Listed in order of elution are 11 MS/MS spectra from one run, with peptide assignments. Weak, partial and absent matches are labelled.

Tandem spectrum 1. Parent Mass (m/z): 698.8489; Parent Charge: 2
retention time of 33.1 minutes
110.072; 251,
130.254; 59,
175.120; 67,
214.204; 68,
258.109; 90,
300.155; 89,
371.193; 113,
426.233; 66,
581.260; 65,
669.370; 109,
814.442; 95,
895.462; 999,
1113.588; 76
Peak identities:
y1: 175.120
y6: 669.370
y8: 895.462
b3: 300.155
b4: 371.193
internal-ADA: 258.109
Leading candidate: LADAMPEPQTPAR
Conf.: fairly confident, 90%

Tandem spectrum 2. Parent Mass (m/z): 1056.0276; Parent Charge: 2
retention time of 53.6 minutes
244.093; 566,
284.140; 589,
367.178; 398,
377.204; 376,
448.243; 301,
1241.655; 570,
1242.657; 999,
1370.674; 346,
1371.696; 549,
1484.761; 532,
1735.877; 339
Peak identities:
y3: 377.204
y4: 448.243
y12: 1241.655
y13: 1370.674
b2: 244.093
Leading candidate: ENPWTIEGPGRPDTIATEK
Conf.: fairly confident, 90%

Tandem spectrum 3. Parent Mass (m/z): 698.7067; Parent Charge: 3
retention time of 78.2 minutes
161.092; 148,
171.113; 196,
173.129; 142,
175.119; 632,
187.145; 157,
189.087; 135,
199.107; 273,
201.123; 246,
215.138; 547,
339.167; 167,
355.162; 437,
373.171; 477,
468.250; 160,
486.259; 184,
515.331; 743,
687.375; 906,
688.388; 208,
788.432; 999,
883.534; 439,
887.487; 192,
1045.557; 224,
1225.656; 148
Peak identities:
y1: 175.119
y5: 515.331
y7: 687.375
y8: 788.432
y9: 887.487
y11: 1045.557
b2: 189.087
y13-H2O: 1225.656
b4-H2O: 373.171
b5-H2O: 486.259
a2: 161.092
internal-PT-CO: 171.113
internal-VT-CO: 173.129
internal-TI-CO: 187.145
internal-PT: 199.107
internal-VT: 201.123
internal-TI: 215.138
Leading candidate: STTTIVTFPTGTVTGDGVIAR
Conf.: fairly confident, 90%

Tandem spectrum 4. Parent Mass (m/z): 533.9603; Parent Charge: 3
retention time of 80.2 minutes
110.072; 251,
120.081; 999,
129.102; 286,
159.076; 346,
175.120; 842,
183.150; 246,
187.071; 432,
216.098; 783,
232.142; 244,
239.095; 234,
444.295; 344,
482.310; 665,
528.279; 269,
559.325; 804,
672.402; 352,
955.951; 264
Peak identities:
y1: 175.120
y2: 232.142
y4: 444.295
y5: 559.325
y6: 672.402
b4: 528.279
Leading candidate: REEILESALDVIGR
Conf.: fairly confident, 90%

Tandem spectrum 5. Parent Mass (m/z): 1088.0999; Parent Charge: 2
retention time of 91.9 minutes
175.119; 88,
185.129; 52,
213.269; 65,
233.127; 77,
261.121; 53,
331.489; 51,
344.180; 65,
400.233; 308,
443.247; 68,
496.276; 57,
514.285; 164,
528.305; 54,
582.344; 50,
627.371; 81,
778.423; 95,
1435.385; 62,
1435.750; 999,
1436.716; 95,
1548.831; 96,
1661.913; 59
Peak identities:
y1: 175.119
y4: 400.233
y8: 778.423
y14: 1435.750
y15: 1548.831
y16: 1661.913
b2: 185.129
b5: 514.285
b6: 627.371
b5-H2O: 496.276
internal-TEL: 344.180
internal-LVTE: 443.247
Leading candidate: ALVTELLPGFQIDAAHVPAGR
Conf.: fairly confident, 90%

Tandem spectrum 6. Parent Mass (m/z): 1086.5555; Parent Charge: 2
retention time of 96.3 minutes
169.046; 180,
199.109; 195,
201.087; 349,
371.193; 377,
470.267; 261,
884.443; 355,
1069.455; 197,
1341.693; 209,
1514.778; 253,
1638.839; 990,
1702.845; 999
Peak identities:
y8: 884.443
y15: 1702.845
b2: 201.087
b4: 371.193
b5: 470.267
y15-CH4SO: 1638.839
internal-PT: 199.109
Leading candidate: AELGVPTVFNM[+15.9949]LGPLC[+57.0215]NPAR
Conf.: tentative, 60%

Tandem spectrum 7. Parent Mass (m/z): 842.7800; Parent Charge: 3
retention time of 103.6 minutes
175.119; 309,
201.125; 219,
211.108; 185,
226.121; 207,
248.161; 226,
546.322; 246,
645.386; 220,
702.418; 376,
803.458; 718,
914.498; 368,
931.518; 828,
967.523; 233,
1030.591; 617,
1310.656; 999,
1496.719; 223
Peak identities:
y2: 248.161
y5: 546.322
y6: 645.386
y7: 702.418
y8: 803.458
y9: 931.518
y10: 1030.591
b12: 1310.656
b13: 1496.719
y9-NH3: 914.498
b2-H2O: 211.108
a2: 201.125
Leading candidate: EVDPERIVEATAWVQTGVNLATK
Conf.: fairly confident, 90%

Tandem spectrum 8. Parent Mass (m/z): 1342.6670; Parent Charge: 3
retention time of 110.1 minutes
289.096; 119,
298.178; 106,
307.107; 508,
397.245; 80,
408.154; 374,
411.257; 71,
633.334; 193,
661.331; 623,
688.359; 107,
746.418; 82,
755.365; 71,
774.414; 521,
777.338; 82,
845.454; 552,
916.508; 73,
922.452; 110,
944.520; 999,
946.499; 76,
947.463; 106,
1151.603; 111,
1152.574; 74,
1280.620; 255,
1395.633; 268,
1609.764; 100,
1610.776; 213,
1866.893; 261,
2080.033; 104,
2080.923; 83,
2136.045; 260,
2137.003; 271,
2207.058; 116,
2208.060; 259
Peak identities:
y6: 688.359
y8: 922.452
y12: 1280.620
y13: 1395.633
y15: 1609.764
y18: 1866.893
y21: 2136.045
y22: 2207.058
b6: 661.331
b7: 774.414
b8: 845.454
b9: 944.520
b23++: 1152.574
a6: 633.334
a7: 746.418
y22 M+1: 2208.060
Leading candidate: [-17.0265]-QALLDHIAVPAENVHEVAGPDSGLTLDESAAAYAEELAR
Conf.: fairly confident, 90%

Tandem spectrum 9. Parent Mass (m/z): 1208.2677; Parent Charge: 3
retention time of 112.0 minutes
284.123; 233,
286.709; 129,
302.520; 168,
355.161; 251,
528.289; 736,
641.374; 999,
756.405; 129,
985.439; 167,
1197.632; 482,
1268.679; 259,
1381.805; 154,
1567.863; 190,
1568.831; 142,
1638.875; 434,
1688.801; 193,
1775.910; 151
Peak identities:
y4: 528.289
y5: 641.374
y6: 756.405
y11: 1268.679
y12: 1381.805
y14: 1567.863
y15: 1638.875
y16: 1775.910
b4: 355.161
b10: 985.439
internal-PGE: 284.123
Leading candidate: APGESQSAEQLVASYSELHAADLANTLLDLPQQR
Conf.: fairly confident, 90%

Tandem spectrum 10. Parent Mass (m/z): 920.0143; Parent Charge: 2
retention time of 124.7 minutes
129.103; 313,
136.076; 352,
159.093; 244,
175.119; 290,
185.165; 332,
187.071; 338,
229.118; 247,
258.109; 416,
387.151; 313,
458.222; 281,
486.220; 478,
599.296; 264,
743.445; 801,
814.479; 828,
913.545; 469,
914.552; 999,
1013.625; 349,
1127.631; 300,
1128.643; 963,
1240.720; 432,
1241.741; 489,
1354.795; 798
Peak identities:
y8: 743.445
y9: 814.479
y10: 913.545
y12: 1127.631
y13: 1240.720
b3: 258.109
b4: 387.151
b5: 486.220
b6: 599.296
y1-H2O: 129.103
a5: 458.222
internal-GE: 187.071
internal-EV: 229.118
Leading candidate: AGEEVLLDVVAGAIQAGVK
Conf.: fairly confident, 90%

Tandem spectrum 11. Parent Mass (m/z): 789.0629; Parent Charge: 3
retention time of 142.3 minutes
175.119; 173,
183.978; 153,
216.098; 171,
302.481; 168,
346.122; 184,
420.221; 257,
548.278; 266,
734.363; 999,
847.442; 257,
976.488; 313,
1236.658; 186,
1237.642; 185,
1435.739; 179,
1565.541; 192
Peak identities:
y1: 175.119
y4: 420.221
y5: 548.278
y6: 734.363
y7: 847.442
y8: 976.488
y10: 1236.658
b2: 216.098
internal-SEE: 346.122
Leading candidate: SQSEEVLQEVFLEIWQSASR
Conf.: fairly confident, 90%

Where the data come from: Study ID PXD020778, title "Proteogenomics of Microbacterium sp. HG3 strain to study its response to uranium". The sample was sourced from Microbacterium sp. Sample details: strain: HG3. enzyme=trypsin. Recorded on Q Exactive HF.